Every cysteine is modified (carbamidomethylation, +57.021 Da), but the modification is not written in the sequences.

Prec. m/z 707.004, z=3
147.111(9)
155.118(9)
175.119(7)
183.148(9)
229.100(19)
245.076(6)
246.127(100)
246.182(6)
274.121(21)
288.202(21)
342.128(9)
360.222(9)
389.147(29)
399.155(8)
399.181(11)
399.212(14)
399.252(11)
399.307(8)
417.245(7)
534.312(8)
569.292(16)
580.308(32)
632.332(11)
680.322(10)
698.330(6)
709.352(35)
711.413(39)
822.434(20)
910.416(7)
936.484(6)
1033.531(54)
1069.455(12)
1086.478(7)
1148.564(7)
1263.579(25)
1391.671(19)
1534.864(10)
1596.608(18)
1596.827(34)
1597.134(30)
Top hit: CLDEPIKDDPNLEGYNVK (prob. 0.99)
PTMs: only the fixed ones
Chemical formula: C91H143N23O33S
Theoretical neutral mass: 2117.9939 Da
Cleavages seen: 13 of 17
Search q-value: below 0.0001
From protein: Alpha-mannosidase (A0A3Q0KLW3)
Neutral mass: 2117.990 Da
Fragment annotation: 147.111 y1 | 245.076 int. DE | 246.127 a2 | 246.182 y2 | 274.121 b2 | 342.128 int. DEP | 360.222 y3 | 389.147 b3 | 569.292 int. PIKDD | 580.308 y5 | 709.352 y6 | 822.434 y7 | 936.484 y8 | 1033.531 y9 | 1069.455 b9-NH3 | 1086.478 b9 | 1148.564 y10 | 1263.579 y11 | 1391.671 y12

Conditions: The biological source of the sample is Schistosoma mansoni. Experimental condition: material: esophageal fragment of adult worm; time: adult, 45 days after mouse infection. Digestion enzyme: trypsin. Instrument of acquisition: Q Exactive HF.